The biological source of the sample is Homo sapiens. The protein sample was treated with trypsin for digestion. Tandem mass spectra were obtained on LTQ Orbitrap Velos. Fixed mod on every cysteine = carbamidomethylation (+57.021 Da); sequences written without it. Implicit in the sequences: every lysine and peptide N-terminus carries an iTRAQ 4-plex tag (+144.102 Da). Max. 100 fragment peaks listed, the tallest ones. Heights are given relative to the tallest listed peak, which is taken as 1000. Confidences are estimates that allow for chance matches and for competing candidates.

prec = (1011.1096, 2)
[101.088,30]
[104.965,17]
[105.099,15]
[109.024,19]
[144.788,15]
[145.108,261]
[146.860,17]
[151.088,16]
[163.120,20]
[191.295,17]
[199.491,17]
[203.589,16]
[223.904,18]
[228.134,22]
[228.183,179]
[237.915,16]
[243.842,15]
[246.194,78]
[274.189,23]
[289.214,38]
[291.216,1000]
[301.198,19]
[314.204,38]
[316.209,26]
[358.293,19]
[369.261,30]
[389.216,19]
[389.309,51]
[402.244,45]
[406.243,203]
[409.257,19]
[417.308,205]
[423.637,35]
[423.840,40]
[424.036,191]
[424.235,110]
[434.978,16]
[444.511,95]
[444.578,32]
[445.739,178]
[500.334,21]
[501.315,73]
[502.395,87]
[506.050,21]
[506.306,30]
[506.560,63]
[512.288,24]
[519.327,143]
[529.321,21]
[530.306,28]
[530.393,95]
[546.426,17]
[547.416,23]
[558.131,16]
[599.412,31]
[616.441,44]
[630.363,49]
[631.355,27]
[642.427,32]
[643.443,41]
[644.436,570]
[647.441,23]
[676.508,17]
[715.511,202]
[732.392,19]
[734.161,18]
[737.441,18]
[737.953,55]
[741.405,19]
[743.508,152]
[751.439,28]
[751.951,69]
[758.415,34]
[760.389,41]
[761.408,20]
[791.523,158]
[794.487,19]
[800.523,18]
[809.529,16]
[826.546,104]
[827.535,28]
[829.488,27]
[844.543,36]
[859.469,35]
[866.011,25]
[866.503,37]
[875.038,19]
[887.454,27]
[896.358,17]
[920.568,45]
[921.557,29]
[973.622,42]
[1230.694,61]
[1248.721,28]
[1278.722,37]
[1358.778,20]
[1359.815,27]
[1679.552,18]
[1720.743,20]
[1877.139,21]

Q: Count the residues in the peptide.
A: 12 residues.

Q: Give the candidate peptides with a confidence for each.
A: KLNVTEQEKIDK
Confidence: secure

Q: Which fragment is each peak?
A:
145.108  whole tag
228.134  int LN
274.189  y(1)-NH3+
291.216  y(1)+
389.216  y(2)-NH3+
389.309  a(1)+
406.243  y(2)+
417.308  b(1)+
501.315  y(3)-H2O+
502.395  a(2)+
519.327  y(3)+
530.306  int QEK
530.393  b(2)+
616.441  a(3)+
630.363  int EKID
631.355  y(8)-NH3++
644.436  b(3)+
715.511  a(4)+
743.508  b(4)+
751.951  b(9)++
791.523  y(4)+
826.546  b(5)-H2O+
866.011  b(11)++
920.568  y(5)+
1230.694  b(8)+
1278.722  y(8)+

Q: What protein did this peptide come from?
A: Alpha-enolase (ENO1, P06733), residues 81 to 92.

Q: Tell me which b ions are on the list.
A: b1, b2, b3, b4, b8, b9 and b11.

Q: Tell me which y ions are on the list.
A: y1, y2, y3, y4, y5 and y8.